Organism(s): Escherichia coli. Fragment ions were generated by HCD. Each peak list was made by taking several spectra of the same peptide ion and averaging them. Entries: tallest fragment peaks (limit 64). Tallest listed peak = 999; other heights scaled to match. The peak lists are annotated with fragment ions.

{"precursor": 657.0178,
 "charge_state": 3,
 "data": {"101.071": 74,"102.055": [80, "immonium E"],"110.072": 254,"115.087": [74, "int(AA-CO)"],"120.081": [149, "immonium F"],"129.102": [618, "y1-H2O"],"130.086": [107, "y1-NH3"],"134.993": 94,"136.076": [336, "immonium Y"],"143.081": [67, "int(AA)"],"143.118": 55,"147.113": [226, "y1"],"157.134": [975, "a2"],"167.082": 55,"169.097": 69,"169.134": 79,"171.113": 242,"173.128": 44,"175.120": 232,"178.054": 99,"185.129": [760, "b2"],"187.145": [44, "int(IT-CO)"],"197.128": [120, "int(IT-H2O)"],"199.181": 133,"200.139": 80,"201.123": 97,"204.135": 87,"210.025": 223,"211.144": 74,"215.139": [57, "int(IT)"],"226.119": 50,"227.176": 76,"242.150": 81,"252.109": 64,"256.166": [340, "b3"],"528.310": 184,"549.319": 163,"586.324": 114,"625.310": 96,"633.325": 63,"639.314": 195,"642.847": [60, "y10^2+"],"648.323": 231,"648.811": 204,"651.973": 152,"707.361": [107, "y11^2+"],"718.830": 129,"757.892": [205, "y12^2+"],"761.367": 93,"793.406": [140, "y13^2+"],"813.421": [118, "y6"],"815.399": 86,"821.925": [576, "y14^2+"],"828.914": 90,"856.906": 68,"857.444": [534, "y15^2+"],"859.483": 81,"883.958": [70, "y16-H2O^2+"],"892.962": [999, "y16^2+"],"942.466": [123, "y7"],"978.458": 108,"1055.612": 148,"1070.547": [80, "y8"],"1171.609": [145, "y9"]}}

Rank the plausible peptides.
ALAAGATEITKEEYFARK (0.99)

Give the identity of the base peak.
The ion y16^2+ accounts for m/z 892.962: the last 16 residues (AAGATEITKEEYFARK), charge 2+.

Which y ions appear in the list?
y1, y6, y7, y8, y9, y10, y11, y12, y13, y14, y15 and y16.